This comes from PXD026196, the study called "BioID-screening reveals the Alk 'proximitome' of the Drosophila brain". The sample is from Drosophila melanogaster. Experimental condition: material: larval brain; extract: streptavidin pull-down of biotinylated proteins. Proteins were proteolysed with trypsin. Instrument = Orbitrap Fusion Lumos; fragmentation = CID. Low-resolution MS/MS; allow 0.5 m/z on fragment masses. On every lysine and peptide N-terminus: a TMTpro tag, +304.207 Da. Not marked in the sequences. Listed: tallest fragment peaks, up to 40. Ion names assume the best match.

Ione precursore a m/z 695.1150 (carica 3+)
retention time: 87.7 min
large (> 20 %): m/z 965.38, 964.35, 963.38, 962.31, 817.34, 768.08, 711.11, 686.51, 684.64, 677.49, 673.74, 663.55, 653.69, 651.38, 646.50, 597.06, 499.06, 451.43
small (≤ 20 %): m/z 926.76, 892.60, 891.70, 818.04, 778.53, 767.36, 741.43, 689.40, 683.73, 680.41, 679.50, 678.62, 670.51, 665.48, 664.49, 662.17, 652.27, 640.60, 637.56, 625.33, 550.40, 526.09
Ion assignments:
711.11: b8++
451.43: y1
597.06: b6++
817.34: b10++
653.69: b7++
663.55: y3
646.50: y3-NH3
499.06: b4++
689.40: precursor-H2O+++
550.40: y2
891.70: y5
778.53: y4
664.49: y3 13C
892.60: y5 13C
Sequences that fit:
  STKAPVIDLVK [99%]
PTMs: only the fixed ones
Molecular formula: C77[13C]21H170N16[15N]6O25
Monoisotopic mass: 2082.3234 Da
Backbone bonds with an ion: 6 of 10
Source protein: Large ribosomal subunit protein uL15 (RpL27A, P41092)
Protein positions: 96-106
Residues whose order the peaks leave open: S1-A4, P5-V6